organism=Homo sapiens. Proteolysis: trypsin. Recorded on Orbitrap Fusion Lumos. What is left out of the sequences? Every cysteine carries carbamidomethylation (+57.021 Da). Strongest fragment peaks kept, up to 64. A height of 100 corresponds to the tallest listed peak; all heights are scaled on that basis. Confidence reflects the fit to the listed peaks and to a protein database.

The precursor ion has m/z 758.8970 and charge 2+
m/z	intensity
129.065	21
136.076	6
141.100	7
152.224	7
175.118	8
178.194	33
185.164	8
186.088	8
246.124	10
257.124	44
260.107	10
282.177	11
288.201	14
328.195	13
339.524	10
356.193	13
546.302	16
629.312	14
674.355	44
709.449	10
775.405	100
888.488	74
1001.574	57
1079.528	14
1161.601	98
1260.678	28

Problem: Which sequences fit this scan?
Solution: AGQVCLITGAGSGLGR
Conf.: firm

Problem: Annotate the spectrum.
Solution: {"175.118": "y1", "546.302": "y6", "674.355": "y8", "775.405": "y9", "888.488": "y10", "1001.574": "y11", "1161.601": "y12", "1260.678": "y13", "129.065": "b2", "257.124": "b3", "356.193": "b4", "629.312": "b6", "328.195": "y3-NH3", "186.088": "internal GQ", "260.107": "internal VC"}